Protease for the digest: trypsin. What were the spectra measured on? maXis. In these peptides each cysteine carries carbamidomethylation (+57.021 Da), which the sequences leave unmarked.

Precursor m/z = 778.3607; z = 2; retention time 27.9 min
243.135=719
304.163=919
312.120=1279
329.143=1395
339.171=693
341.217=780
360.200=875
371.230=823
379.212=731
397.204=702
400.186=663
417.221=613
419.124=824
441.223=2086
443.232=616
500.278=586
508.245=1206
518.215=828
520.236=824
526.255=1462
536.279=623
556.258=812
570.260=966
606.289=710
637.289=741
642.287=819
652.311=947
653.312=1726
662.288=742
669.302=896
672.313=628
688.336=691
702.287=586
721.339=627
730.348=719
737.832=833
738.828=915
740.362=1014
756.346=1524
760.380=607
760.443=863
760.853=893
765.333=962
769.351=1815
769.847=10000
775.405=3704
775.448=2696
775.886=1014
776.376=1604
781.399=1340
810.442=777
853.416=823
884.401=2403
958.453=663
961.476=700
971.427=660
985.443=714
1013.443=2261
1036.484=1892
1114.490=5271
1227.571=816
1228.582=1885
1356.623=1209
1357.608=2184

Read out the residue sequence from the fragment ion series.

Precursor neutral mass is 1554.707 Da (m/z 778.3607, charge state 2+).

y series | from C-terminus | start H2O + H+ (19.018):
y2 304.163: +285.145 = a gap consistent with E + R, or V + W
y3 441.223: +137.060 = H
y4 570.260: +129.037 = E
y5 756.346: +186.086 = W
y6 884.401: +128.055 = Q
y7 1013.443: +129.042 = E
y8 1114.490: +101.047 = T
y9 1227.571: +113.081 = L/I
y10 1356.623: +129.052 = E
The whole peptide (MH+) lies 199.09 above the last y ion, matching a gap consistent with A + Q

b-ion series, N-terminus onward, starting at 1.007 (a proton):
b 329.143: +328.136 = a stretch that the mass alone does not identify
b 672.313: +343.170 = a stretch that the mass alone does not identify

Combined: <199.09>ELTEQWEH<285.145>. These steps give only the mass of each gap. Any L could be I.

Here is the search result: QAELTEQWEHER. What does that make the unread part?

QA weighs 199.096, for the gap of 199.09.
ER weighs 285.144, for the gap of 285.145.
Peptide mass: 1554.706 Da (calculated).

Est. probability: 99%
Peak annotations:
304.163 → y2 +ER
441.223 → y3 +H
570.260 → y4 +E
756.346 → y5 +W
884.401 → y6 +Q
1013.443 → y7 +E
1114.490 → y8 +T
1227.571 → y9 +L
1356.623 → y10 +E
329.143 → b3 +QAE
672.313 → b6 +LTE
312.120 → b3-NH3
526.255 → b5-NH3
769.351 → precursor-H2O 2+
769.847 → precursor-NH3 2+
243.135 → internal EL